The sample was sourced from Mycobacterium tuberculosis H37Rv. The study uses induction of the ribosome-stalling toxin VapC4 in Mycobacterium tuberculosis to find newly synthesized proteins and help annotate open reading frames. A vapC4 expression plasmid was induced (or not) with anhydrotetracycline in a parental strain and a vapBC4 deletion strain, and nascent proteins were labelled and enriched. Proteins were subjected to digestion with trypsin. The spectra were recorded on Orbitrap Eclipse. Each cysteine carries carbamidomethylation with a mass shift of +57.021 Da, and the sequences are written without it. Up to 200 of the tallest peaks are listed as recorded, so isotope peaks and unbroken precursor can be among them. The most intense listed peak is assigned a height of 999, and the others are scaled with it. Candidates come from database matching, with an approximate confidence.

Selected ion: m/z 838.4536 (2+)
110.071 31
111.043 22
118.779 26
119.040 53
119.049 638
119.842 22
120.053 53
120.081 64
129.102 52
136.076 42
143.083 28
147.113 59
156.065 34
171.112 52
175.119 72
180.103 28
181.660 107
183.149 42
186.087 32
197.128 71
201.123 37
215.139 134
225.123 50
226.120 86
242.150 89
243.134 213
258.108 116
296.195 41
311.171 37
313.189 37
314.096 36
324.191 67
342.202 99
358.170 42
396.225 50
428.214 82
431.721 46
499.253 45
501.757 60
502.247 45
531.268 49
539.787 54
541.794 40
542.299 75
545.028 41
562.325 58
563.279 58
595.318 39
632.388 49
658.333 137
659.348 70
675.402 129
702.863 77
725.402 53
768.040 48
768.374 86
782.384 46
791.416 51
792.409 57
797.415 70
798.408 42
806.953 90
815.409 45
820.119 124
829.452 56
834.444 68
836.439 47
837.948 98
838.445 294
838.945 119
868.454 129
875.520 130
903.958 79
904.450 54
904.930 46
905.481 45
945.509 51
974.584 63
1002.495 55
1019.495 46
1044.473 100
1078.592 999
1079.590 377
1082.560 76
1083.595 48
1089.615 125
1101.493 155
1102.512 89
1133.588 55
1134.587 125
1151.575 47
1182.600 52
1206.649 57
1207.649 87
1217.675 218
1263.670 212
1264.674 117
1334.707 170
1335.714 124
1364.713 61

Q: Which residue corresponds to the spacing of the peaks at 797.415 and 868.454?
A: With a residue mass of 71.037, alanine (A) matches the gap of 71.039.

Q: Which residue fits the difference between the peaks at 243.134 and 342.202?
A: The separation is 99.068, consistent with valine (V) at residue mass 99.068.

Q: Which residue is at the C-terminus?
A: Arginine (R)

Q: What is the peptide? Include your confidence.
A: ELVAGQPIATTYLGSR (0.99)

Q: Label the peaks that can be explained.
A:
136.076,imm Y
175.119,y1
215.139,a2
225.123,b2-H2O
243.134,b2
324.191,b3-H2O
342.202,b3
396.225,internal GQPI
595.318,y5
659.348,y13-NH3^2
797.415,y7
829.452,parent-H2O^2
868.454,y8
1078.592,y10
1079.590,y10 M+1
1206.649,y11
1263.670,y12
1264.674,y12 M+1
1334.707,y13
1335.714,y13 M+1
Likely co-fragmented peptide: LGAAM(ox)GADVTVLSQSLK, charge 2, m/z 838.95; its peaks: y1 147.113, b2 171.112, b3 242.150, b4 313.189, y6 675.402, y8 875.520, y9 974.584, b11 1002.495, y10 1089.615, y12 1217.675, y13 1364.713